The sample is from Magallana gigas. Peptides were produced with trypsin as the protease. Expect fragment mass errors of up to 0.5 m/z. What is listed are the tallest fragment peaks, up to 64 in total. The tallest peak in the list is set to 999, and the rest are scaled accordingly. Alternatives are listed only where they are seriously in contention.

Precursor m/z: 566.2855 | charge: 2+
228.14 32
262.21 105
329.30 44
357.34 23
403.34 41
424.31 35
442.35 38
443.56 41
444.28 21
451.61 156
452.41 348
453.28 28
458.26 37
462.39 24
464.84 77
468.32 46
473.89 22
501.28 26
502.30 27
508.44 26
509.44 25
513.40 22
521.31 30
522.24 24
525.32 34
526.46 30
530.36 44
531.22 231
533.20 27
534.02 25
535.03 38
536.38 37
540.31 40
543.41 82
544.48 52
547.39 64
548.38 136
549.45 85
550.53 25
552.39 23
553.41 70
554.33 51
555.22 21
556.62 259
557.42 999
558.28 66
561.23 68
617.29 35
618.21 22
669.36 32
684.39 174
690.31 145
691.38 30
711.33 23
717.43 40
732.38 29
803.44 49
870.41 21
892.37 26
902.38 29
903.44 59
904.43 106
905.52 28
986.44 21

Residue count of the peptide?
Length: 10 residues.

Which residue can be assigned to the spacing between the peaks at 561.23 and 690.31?
Peak-to-peak difference 129.08; matches glutamate (E), residue mass 129.04.

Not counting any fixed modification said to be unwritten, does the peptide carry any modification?
The answer is no.

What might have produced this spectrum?
1. INTLEPSDSR (0.99)

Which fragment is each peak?
557.42: precursor-H2O++
452.41: y8++
690.31: y6
904.43: y8
262.21: y2
543.41: a5 or y5-H2O
553.41: b5-H2O
561.23: y5
803.44: y7
329.30: b3
442.35: b4
424.31: b4-H2O
228.14: b2
691.38: y6 M+1
905.52: y8 M+1
870.41: b8

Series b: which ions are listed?
b2, b3, b4 and b8.